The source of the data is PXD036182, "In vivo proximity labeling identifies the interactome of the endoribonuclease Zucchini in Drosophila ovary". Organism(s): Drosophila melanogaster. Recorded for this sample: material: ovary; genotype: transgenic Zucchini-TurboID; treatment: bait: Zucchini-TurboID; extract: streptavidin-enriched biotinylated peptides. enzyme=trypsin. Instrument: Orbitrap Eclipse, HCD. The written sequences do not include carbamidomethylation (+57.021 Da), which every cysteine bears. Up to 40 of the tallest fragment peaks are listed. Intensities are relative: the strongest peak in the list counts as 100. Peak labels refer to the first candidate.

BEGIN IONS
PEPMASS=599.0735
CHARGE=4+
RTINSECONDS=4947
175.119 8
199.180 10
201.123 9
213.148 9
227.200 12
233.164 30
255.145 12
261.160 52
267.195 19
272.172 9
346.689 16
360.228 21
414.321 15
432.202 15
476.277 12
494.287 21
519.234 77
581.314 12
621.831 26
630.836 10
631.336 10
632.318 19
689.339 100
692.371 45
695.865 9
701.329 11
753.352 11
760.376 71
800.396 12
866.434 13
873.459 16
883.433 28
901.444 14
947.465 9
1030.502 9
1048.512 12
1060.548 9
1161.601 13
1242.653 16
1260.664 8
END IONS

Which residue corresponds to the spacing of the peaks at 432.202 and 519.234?
The observed gap, 87.032, agrees with the residue mass of serine (S), 87.032.

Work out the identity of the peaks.
175.119 -> y1; 272.172 -> y2; 432.202 -> y3; 519.234 -> y4; 632.318 -> y5; 689.339 -> y6; 760.376 -> y7; 873.459 -> y8; 261.160 -> b2; 360.228 -> b3; 947.465 -> b8; 1060.548 -> b9; 1260.664 -> b11; 630.836 -> b11^2; 255.145 -> y2-NH3; 1242.653 -> b11-H2O; 621.831 -> b11-H2O^2; 233.164 -> a2; 201.123 -> internal-VT; 701.329 -> internal-PKDSCL; 631.336 -> b11^2 iso1

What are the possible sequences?
IFVPKDSCLVTFLLAGISCPR (99%)